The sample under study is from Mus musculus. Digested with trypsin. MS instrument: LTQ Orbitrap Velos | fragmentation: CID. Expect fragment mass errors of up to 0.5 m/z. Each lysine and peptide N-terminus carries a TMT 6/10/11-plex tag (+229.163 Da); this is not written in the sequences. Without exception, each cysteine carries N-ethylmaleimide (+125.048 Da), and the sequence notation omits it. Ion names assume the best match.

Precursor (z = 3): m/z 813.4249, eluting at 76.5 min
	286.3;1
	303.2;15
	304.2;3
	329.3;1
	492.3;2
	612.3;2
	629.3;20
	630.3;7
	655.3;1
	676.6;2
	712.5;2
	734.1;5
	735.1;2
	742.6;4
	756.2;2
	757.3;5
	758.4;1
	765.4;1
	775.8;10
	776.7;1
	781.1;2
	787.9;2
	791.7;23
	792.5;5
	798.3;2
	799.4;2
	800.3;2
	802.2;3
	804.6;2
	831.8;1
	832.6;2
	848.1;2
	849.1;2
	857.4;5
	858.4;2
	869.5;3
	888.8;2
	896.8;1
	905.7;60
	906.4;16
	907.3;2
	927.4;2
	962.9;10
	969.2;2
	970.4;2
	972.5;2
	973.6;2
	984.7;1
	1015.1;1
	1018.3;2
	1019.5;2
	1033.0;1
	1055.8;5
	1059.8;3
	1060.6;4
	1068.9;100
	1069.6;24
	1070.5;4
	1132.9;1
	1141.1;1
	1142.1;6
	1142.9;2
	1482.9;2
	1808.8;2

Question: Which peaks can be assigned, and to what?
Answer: [(303.2, "y2"), (629.3, "y5"), (630.3, "y5 M+1"), (676.6, "b9^2"), (734.1, "b10^2"), (756.2, "b4"), (791.7, "b11^2"), (857.4, "y7"), (858.4, "y7 M+1"), (869.5, "b5"), (905.7, "b13^2"), (962.9, "b14^2"), (972.5, "y8"), (1055.8, "y17^2"), (1068.9, "b16^2"), (1069.6, "y9-18")]

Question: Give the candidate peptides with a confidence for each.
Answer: VYYTLNVLRDDIDNPDQR (99%)

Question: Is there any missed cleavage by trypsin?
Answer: Yes: after R9 (1 in all).